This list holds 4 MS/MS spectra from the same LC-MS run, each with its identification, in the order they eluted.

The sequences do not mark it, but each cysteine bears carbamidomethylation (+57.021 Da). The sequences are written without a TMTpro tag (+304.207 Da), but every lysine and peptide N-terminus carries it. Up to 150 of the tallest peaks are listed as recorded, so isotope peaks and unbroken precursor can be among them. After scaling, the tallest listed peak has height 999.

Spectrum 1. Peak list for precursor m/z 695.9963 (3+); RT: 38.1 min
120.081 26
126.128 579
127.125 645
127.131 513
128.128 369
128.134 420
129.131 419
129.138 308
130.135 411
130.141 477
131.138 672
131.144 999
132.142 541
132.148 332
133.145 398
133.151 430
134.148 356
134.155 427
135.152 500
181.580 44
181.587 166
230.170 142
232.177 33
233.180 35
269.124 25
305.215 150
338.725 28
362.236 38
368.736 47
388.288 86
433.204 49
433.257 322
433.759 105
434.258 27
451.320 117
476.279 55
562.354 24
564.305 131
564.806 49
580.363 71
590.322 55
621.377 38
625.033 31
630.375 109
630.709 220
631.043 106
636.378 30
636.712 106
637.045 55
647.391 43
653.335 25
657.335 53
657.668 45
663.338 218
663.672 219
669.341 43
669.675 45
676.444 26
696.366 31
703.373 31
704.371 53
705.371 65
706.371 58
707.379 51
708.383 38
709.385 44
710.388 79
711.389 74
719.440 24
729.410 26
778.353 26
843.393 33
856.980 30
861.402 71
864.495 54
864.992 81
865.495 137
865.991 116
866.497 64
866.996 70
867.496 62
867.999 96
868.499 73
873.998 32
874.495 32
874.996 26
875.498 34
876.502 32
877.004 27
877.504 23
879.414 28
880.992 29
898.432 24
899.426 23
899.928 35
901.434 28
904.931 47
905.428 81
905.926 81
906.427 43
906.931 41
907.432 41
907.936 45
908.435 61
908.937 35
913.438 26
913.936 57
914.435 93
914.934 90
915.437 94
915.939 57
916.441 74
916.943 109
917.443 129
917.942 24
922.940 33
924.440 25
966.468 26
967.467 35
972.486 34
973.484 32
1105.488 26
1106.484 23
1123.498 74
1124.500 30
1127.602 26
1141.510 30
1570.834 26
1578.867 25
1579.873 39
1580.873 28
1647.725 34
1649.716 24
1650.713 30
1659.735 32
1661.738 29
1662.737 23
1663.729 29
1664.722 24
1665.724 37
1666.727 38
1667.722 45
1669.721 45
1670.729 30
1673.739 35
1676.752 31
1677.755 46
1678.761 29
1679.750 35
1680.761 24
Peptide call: GNNS[Phospho]SDFDEREK, 0.95
Elemental formula: C71[13C]14H135N20[15N]4O34P
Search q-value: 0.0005
Peak annotations:
* 131.144 = reporter ion
* 131.138 = reporter ion
* 127.125 = reporter ion
* 126.128 = reporter ion
* 132.142 = reporter ion
* 127.131 = reporter ion
* 135.152 = reporter ion
* 130.141 = reporter ion
* 133.151 = reporter ion
* 134.155 = reporter ion
* 128.134 = reporter ion
* 129.131 = reporter ion
* 130.135 = reporter ion
* 133.145 = reporter ion
* 128.128 = reporter ion
* 134.148 = reporter ion
* 132.148 = reporter ion
* 433.257 = y4²⁺
* 129.138 = reporter ion
* 663.672 = precursor-H3PO4³⁺+i
* 663.338 = precursor-H3PO4³⁺
* 305.215 = intact tag
* 564.305 = y6²⁺
* 451.320 = y1
* 433.759 = y4²⁺+i
* 1123.498 = b8-H3PO4
* 580.363 = y2
* 861.402 = b6-H3PO4
* 590.322 = b3
* 476.279 = b2
* 564.806 = y6²⁺+i
* 368.736 = y3²⁺
* 362.236 = b1
* 1124.500 = b8-H3PO4+i
* 434.258 = y4²⁺+2i
* 1127.602 = y6
* 120.081 = imm(F)
* 562.354 = y2-H2O
* 719.440 = y3-NH3

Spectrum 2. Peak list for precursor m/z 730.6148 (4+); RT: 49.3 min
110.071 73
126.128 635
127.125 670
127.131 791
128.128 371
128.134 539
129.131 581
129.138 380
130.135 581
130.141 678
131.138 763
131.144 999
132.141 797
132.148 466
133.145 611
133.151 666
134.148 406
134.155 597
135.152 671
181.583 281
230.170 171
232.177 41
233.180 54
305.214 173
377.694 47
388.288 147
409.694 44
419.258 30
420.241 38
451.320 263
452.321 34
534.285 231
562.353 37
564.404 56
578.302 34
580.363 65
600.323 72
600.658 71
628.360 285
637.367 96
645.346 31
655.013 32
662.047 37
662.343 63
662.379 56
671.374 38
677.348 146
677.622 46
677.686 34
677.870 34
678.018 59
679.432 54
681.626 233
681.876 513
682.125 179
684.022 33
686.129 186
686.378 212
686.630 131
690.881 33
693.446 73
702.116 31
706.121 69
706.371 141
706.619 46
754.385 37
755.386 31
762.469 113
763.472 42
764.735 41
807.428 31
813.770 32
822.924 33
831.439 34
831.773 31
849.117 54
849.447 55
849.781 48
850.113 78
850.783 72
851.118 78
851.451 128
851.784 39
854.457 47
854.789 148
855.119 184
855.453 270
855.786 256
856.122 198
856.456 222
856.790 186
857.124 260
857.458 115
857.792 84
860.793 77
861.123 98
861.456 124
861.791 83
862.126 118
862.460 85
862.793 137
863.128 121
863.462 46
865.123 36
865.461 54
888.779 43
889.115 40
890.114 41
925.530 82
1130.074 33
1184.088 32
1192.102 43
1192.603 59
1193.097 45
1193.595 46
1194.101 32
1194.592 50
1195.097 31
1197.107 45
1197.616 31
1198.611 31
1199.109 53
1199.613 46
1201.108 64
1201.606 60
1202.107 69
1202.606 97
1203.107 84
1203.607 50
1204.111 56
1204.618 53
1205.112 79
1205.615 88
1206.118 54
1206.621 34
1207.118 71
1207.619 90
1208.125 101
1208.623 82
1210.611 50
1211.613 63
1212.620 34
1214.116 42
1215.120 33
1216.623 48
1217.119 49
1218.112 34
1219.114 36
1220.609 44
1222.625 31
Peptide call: NDQHNNRKNS[Phospho]YS[Phospho]LEK, 0.95
Elemental formula: C99[13C]21H196N30[15N]6O43P2
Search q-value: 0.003
Peak annotations:
* 131.144 = reporter ion
* 132.141 = reporter ion
* 127.131 = reporter ion
* 131.138 = reporter ion
* 130.141 = reporter ion
* 135.152 = reporter ion
* 127.125 = reporter ion
* 133.151 = reporter ion
* 126.128 = reporter ion
* 133.145 = reporter ion
* 134.155 = reporter ion
* 129.131 = reporter ion
* 130.135 = reporter ion
* 128.134 = reporter ion
* 132.148 = reporter ion
* 134.148 = reporter ion
* 129.138 = reporter ion
* 128.128 = reporter ion
* 451.320 = y1
* 534.285 = b2
* 305.214 = intact tag
* 706.371 = precursor-H3PO4⁴⁺+i
* 762.469 = y4-H3PO4
* 925.530 = y5-H3PO4
* 693.446 = y3
* 110.071 = imm(H)
* 706.121 = precursor-H3PO4⁴⁺
* 580.363 = y2
* 662.343 = b3
* 706.619 = precursor-H3PO4⁴⁺+2i
* 763.472 = y4-H3PO4+i
* 562.353 = y2-H2O
* 452.321 = y1+i
* 419.258 = b1

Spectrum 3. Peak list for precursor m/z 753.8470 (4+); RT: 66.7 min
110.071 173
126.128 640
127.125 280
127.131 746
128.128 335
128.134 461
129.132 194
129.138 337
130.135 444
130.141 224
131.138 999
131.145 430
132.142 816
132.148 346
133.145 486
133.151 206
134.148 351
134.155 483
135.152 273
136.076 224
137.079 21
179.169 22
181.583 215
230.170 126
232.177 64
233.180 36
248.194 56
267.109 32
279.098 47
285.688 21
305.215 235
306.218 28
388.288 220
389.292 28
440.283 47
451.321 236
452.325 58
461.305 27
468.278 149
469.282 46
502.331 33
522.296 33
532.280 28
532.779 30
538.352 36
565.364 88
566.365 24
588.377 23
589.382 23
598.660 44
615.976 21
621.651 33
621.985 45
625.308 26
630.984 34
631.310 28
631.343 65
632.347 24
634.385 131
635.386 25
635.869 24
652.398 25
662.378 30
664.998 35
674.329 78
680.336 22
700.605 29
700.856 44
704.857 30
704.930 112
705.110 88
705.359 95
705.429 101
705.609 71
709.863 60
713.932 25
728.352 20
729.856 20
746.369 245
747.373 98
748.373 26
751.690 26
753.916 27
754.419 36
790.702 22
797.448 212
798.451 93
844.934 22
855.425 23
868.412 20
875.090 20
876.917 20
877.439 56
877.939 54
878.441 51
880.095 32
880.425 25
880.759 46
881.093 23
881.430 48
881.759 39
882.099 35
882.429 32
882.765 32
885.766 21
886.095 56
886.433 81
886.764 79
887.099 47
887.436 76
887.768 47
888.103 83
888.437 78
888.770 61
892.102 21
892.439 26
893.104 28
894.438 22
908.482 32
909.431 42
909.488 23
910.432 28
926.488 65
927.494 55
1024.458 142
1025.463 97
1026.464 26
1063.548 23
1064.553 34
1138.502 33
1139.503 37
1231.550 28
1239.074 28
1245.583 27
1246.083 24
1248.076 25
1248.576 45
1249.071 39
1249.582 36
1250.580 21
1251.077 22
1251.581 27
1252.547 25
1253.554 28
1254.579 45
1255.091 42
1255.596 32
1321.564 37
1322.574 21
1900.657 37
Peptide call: YYDYDNNS[Phospho]KHEYS[Phospho]NK, 0.99
Elemental formula: C109[13C]21H191N25[15N]6O46P2
Peak annotations:
* 131.138 = reporter ion
* 132.142 = reporter ion
* 127.131 = reporter ion
* 126.128 = reporter ion
* 133.145 = reporter ion
* 134.155 = reporter ion
* 128.134 = reporter ion
* 130.135 = reporter ion
* 131.145 = reporter ion
* 134.148 = reporter ion
* 132.148 = reporter ion
* 129.138 = reporter ion
* 128.128 = reporter ion
* 127.125 = reporter ion
* 135.152 = reporter ion
* 746.369 = b3
* 451.321 = y1
* 305.215 = intact tag
* 136.076 = imm(Y)
* 130.141 = reporter ion
* 797.448 = y4-H3PO4
* 133.151 = reporter ion
* 129.132 = reporter ion
* 110.071 = imm(H)
* 468.278 = b1
* 1024.458 = b5
* 634.385 = y3-H3PO4
* 747.373 = b3+i
* 1025.463 = b5+i
* 798.451 = y4-H3PO4+i
* 565.364 = y2
* 631.343 = b2
* 926.488 = y5-H3PO4
* 452.325 = y1+i
* 877.439 = b9-H3PO4²⁺
* 927.494 = y5-H3PO4+i
* 877.939 = b9-H3PO4²⁺+i
* 878.441 = b9-H3PO4²⁺+2i
* 440.283 = a1
* 469.282 = b1+i
* 909.431 = b4
* 1321.564 = b8-H3PO4
* 1139.503 = b6+i
* 1138.502 = b6
* 532.779 = y6-H3PO4²⁺+i
* 306.218 = intact tag+i
* 532.280 = y6-H3PO4²⁺
* 910.432 = b4+i
* 1253.554 = b7+i
* 1026.464 = b5+2i
* 748.373 = b3+2i
* 1252.547 = b7
* 635.386 = y3-H3PO4+i
* 566.365 = y2+i
* 632.347 = b2+i
* 1063.548 = y6-H3PO4
* 1322.574 = b8-H3PO4+i
* 137.079 = imm(Y)+i
* 728.352 = b3-H2O

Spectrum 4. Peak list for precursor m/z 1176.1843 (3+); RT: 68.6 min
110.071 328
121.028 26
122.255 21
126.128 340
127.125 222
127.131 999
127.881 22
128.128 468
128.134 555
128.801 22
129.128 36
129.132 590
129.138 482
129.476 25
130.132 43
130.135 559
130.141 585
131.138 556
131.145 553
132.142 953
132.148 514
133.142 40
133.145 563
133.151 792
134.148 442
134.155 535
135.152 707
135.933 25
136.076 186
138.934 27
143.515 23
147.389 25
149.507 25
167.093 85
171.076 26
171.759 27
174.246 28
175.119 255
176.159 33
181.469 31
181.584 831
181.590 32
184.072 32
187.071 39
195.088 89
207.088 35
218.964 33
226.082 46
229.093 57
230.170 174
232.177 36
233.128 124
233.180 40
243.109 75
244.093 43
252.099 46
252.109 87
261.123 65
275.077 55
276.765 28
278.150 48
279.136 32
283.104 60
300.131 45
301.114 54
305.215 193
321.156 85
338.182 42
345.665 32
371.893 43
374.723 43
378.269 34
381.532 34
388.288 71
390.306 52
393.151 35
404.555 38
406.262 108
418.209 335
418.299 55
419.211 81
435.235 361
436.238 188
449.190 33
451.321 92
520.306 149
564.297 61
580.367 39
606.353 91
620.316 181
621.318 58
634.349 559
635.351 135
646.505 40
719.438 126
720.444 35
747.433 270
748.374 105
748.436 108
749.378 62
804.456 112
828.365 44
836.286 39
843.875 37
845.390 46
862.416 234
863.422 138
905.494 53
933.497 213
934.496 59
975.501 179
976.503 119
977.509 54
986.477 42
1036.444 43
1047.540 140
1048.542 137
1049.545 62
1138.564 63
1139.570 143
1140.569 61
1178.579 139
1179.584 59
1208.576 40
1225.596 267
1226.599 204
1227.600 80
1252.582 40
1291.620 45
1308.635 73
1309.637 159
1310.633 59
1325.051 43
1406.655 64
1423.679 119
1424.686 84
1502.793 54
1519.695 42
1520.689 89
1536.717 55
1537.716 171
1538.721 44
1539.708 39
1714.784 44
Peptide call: TNNIGENMYNQDGHNNT[Phospho]SYINQGQPYR, 0.95
Elemental formula: C138[13C]7H218N43[15N]2O54PS
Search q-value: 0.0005
Peak annotations:
* 127.131 = reporter ion
* 132.142 = reporter ion
* 133.151 = reporter ion
* 135.152 = reporter ion
* 129.132 = reporter ion
* 130.141 = reporter ion
* 133.145 = reporter ion
* 130.135 = reporter ion
* 634.349 = b3
* 131.138 = reporter ion
* 128.134 = reporter ion
* 131.145 = reporter ion
* 134.155 = reporter ion
* 132.148 = reporter ion
* 129.138 = reporter ion
* 128.128 = reporter ion
* 134.148 = reporter ion
* 435.235 = y3
* 126.128 = reporter ion
* 418.209 = y3-NH3
* 110.071 = imm(H)
* 747.433 = b4
* 1225.596 = y10
* 175.119 = y1
* 862.416 = y7
* 127.125 = reporter ion
* 933.497 = b6
* 1226.599 = y10+i
* 305.215 = intact tag
* 436.238 = y3+i
* 136.076 = imm(Y)
* 620.316 = y5
* 975.501 = y8
* 520.306 = b2
* 1047.540 = b7
* 1178.579 = b8
* 863.422 = y7+i
* 1048.542 = b7+i
* 635.351 = b3+i
* 719.438 = a4
* 233.128 = internal-PY-CO
* 976.503 = y8+i
* 804.456 = b5
* 748.436 = b4+i
* 406.262 = b1
* 748.374 = y6
* 606.353 = a3
* 195.088 = internal-GH
* 252.109 = internal-HN
* 321.156 = y2-NH3
* 167.093 = internal-GH-CO
* 419.211 = y3-NH3+i
* 1227.600 = y10+2i
* 243.109 = internal-NQ
* 1308.635 = y11-H3PO4
* 261.123 = internal-PY
* 1138.564 = y9
* 749.378 = y6+i
* 1049.545 = b7+2i
* 283.104 = internal-GEN-H2O
* 1179.584 = b8+i
* 934.496 = b6+i
* 621.318 = y5+i
* 229.093 = internal-NN
* 1536.717 = y13-H3PO4
* 301.114 = internal-GEN
* 977.509 = y8+2i
* 845.390 = y7-NH3
* 226.082 = internal-EN-H2O
* 300.131 = internal-NQG
* 130.132 = reporter ion
* 1036.444 = y17²⁺
* 244.093 = internal-EN
* 338.182 = y2
* 1208.576 = y10-NH3
* 133.142 = reporter ion
* 187.071 = internal-GE
* 129.128 = reporter ion
* 720.444 = a4+i
* 378.269 = a1

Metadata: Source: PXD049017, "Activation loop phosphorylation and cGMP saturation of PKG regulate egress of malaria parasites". The sample is from Plasmodium falciparum 3D7. Conditions of this sample: strain: 3D7; material: schizonts; treatment: compound 2 for 2 h then washout for 15 min; extract: phosphopeptides (SMOAC TiO2 and Fe-NTA), high pH reversed-phase fraction; tmt mix: PKG-GFP control, pkg T695A and pkg T695E lines (rapamycin treated), 3 biological x 2 technical replicates; fraction: 4. Enzyme used for proteolysis: trypsin. The spectra come from Orbitrap Eclipse, and fragmentation was by HCD.